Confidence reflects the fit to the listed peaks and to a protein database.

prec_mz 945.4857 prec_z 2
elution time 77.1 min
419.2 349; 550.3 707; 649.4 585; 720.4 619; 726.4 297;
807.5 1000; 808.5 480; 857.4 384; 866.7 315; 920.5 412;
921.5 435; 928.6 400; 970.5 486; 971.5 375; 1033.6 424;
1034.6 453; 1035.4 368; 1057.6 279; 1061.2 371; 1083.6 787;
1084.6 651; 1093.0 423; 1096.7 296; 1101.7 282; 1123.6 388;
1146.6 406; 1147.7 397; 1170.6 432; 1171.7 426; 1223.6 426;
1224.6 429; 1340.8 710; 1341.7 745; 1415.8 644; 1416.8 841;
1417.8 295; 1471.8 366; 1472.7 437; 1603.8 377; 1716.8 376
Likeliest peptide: [Carbamyl]-DMANPTALLLSAVMMLR
Confidence: 0.90
Molecular formula: C80H140N22O24S3
Theoretical neutral mass: 1888.9573 Da
Precursor error: -0.2 ppm
Matched intensity: 59%
Source protein: Isocitrate dehydrogenase [NAD] subunit alpha, mitochondrial (Idh3a, Q9D6R2)
Protein positions: 300-316
Organism: Mus musculus
Neutral mass: 1888.957 Da
Order not shown by the fragments: M2-N4, P5-A7, M15-R17
Fragment annotation:
ion	m/z
y3	419.2
y4	550.3
y5	649.4
y6	720.4
b7-H2O	726.4
y7	807.5
y7 13C	808.5
b8	857.4
y16^2	866.7
y8	920.5
b9	970.5
b9 13C	971.5
y9	1033.6
b10	1083.6
b10 13C	1084.6
y10	1146.6
b11	1170.6
b13	1340.8
b13 13C	1341.7
y13	1415.8
b14	1471.8

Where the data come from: Biological source: Mus musculus. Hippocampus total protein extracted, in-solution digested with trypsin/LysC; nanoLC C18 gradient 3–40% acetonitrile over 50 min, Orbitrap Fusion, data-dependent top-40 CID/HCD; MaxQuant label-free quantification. The digestion used trypsin. Precursors were fragmented using CID; instrument: Orbitrap Fusion ETD. Low-resolution MS/MS; allow 0.5 m/z on fragment masses.